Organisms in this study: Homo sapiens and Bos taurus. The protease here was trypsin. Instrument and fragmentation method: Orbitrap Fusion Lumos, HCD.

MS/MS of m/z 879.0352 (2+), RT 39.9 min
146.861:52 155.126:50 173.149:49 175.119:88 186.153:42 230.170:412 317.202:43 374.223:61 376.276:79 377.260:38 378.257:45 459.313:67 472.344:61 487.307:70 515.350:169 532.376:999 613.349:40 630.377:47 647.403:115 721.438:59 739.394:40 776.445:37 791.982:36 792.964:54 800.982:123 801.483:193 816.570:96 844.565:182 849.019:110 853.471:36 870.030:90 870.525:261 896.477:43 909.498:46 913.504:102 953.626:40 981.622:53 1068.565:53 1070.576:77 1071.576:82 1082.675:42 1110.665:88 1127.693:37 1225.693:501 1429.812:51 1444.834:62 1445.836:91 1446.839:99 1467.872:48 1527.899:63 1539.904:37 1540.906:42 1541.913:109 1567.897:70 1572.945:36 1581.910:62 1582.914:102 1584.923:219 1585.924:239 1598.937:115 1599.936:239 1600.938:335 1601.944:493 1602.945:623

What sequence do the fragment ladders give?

The 2+ precursor at m/z 879.0352 corresponds to a neutral mass of 1756.056 Da.

y series, C-terminal end first, starting from the mass of water plus a proton (19.018):
y1 175.119: +156.101 = R
y2 532.376: +357.257 = K(+229.16)
y3 647.403: +115.027 = D
y4 776.445: +129.042 = E
y5 913.504: +137.059 = H
Last y ion to MH+: 843.56 = a stretch that the mass alone does not identify

b ladder, read from the N-terminal end, beginning with a proton (1.007):
b1 317.202: +316.195 = S with the terminal +229.16
b2 374.223: +57.021 = G
b3 487.307: +113.084 = L/I
b4 844.565: +357.258 = K(+229.16)
b5 981.622: +137.057 = H
b6 1110.665: +129.043 = E
b7 1225.693: +115.028 = D
The last b ion falls 513.36 short of MH+ minus water, which corresponds to a gap, perhaps K(+229.16) + R

(+229.16)-SGLK(+229.16)HEDK(+229.16)R matches; calculated mass 1756.056 Da. Note that the steps do not separate L from I.

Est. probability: 0.99
What each peak is: 175.119 is y1, 230.170 is intact tag, 317.202 is b1, 374.223 is b2, 459.313 is a3, 487.307 is b3, 515.350 is y2-NH3, 532.376 is y2, 613.349 is b7++, 630.377 is y3-NH3, 647.403 is y3, 739.394 is int(K(+229.16)HED), 776.445 is y4, 791.982 is b8++, 816.570 is a4, 844.565 is b4, 870.030 is prec-H2O++, 870.525 is prec-NH3++, 896.477 is y5-NH3, 913.504 is y5, 953.626 is a5, 981.622 is b5, 1082.675 is a6, 1110.665 is b6, 1225.693 is b7